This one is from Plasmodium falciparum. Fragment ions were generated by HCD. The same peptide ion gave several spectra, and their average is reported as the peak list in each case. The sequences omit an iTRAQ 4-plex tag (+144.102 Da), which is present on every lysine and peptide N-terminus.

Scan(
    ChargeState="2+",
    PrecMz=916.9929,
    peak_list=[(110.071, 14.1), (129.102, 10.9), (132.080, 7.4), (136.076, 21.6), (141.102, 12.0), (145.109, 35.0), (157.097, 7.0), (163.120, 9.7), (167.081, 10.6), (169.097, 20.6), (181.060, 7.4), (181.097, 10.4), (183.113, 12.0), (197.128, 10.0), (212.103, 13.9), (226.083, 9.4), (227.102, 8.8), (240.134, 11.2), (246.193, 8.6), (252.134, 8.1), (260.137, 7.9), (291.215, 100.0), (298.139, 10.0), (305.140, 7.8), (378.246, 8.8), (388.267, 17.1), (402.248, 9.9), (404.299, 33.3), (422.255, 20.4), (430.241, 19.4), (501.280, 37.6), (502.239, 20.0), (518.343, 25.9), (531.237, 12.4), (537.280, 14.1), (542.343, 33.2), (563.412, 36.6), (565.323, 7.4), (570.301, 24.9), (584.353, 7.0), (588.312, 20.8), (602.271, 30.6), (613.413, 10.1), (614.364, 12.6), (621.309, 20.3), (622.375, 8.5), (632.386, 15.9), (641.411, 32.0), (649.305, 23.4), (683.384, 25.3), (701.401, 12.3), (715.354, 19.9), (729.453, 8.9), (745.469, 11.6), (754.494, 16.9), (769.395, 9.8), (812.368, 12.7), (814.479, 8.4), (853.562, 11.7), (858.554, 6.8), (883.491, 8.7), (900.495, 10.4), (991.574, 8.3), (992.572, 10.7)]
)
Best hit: ENNFYYILNNIK
Conf.: very high
Chemical formula: C80[13C]6H129N19[15N]2O23; Monoisotopic mass: 1831.9712 Da; Bond coverage: 9 of 11; Residues whose order the peaks leave open: E1-N3
Interpreted peaks: immonium Y at 136.076, intact tag at 145.109, y(1) at 291.215, y(2) at 404.299, b(3) at 502.239, y(3) at 518.343, a(4) at 621.309, y(4) at 632.386, b(4) at 649.305, y(5) at 745.469, b(5) at 812.368, y(6) at 858.554